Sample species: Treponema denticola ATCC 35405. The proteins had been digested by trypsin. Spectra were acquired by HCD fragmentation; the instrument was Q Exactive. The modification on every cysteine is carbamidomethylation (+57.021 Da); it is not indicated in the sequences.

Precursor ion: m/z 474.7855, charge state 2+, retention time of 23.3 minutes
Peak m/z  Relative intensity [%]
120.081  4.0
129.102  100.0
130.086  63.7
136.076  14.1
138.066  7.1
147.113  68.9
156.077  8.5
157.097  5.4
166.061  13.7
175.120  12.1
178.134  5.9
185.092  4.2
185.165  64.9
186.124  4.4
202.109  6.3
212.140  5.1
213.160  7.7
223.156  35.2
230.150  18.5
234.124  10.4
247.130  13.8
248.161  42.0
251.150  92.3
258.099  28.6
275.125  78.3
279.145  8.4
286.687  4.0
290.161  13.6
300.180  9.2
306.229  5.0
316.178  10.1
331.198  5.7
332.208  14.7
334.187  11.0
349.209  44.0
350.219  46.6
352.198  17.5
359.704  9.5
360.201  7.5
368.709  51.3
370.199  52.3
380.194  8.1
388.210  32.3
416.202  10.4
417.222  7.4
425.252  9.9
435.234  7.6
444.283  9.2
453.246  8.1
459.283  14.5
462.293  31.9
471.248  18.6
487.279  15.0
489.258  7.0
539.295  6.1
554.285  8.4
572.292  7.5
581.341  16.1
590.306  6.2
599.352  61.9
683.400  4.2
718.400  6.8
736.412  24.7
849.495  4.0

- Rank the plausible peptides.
  VLHHLTTK (very strong, 99%)

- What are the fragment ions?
  129.102 is y1-H2O; 130.086 is y1-NH3; 147.113 is y1; 185.165 is a2; 213.160 is b2; 223.156 is LH-CO internal; 230.150 is y2-H2O; 247.130 is HH-CO internal; 248.161 is y2; 251.150 is LH internal; 275.125 is HH internal; 300.180 is y5++; 331.198 is y3-H2O; 332.208 is b3-H2O; 334.187 is HLT-H2O internal; 349.209 is y3; 350.219 is b3; 352.198 is HLT internal; 359.704 is y6-H2O++; 368.709 is y6++; 388.210 is LHH internal; 425.252 is y7++; 444.283 is y4-H2O; 453.246 is HLTT internal; 459.283 is a4; 462.293 is y4; 487.279 is b4; 489.258 is HHLT internal; 581.341 is y5-H2O; 599.352 is y5; 683.400 is b6-H2O; 718.400 is y6-H2O; 736.412 is y6; 849.495 is y7